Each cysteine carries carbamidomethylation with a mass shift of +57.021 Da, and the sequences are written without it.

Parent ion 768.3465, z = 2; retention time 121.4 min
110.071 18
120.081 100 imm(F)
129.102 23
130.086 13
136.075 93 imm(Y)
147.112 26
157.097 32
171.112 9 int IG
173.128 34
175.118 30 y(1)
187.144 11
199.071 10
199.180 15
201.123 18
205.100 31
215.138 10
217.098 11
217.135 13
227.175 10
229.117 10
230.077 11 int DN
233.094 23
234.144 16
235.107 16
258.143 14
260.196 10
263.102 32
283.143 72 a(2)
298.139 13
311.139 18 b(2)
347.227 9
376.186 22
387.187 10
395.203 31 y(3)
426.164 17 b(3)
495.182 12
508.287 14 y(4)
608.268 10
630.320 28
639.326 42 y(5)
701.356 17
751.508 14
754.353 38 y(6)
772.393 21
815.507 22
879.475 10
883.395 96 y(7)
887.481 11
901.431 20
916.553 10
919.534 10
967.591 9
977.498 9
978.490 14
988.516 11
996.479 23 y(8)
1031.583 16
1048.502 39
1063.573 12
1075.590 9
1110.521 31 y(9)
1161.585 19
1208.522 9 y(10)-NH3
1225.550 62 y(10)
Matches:
- FYDNIEDMIGYR 99%
Calculated mass: 1534.6762 Da
Share of listed intensity explained: 47%
Backbone bonds with an ion: 9 of 11
Protein: Sodium- and chloride-dependent GABA transporter 3 (Slc6a11, P31650)
Residues: 491-502
Order taken from the database: F1-Y2, G10-Y11

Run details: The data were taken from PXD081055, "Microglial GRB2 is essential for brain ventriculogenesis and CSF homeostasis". Sample species: Mus musculus. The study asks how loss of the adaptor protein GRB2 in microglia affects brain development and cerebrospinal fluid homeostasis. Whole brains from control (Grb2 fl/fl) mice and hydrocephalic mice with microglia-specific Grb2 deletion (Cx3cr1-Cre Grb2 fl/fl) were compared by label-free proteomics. The sample: material: whole brain; genotype: wild type (Grb2 fl/fl control). The digestion used trypsin. Instrument and fragmentation method: Q Exactive Plus, HCD.